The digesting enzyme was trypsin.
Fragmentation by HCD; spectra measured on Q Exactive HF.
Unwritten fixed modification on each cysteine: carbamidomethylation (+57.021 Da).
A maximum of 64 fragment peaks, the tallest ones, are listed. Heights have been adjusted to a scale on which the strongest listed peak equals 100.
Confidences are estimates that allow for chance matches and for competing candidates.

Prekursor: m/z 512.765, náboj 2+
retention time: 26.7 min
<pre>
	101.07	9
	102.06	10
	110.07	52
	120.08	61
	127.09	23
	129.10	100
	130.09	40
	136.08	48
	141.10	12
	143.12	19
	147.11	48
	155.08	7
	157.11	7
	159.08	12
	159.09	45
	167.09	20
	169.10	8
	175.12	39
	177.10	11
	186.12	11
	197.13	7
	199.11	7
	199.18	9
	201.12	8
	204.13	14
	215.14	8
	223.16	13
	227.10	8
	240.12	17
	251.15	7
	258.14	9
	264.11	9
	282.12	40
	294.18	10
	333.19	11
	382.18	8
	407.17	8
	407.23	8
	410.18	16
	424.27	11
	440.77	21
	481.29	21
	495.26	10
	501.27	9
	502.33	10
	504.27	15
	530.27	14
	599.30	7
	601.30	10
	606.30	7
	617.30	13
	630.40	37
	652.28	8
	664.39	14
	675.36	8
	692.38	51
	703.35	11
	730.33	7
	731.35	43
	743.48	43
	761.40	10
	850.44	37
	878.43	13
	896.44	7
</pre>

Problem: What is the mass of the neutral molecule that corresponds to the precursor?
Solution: 1023.515 Da; that is (m/z − 1.00728) times 2.

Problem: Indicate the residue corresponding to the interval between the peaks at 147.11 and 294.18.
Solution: Delta = 147.07; match: phenylalanine (F) (residue mass 147.07).

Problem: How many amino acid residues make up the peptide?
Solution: Number of residues: 8.

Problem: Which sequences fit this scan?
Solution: RFPESNFK
Probability: 0.99

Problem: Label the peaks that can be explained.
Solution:
* 102.06 = immonium E
* 120.08 = immonium F
* 129.10 = y1-H2O
* 130.09 = y1-NH3
* 147.11 = y1
* 294.18 = y2
* 495.26 = y4
* 530.27 = b4
* 599.30 = b5-H2O
* 617.30 = b5
* 703.35 = a6
* 731.35 = b6

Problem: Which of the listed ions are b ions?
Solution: b4, b5 and b6.

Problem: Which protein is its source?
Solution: Uncharacterized protein (A0A3Q2LU78), residues 146 to 153 (shared; other genes: 8).

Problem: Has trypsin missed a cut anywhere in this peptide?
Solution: Total missed: 1 (after R1).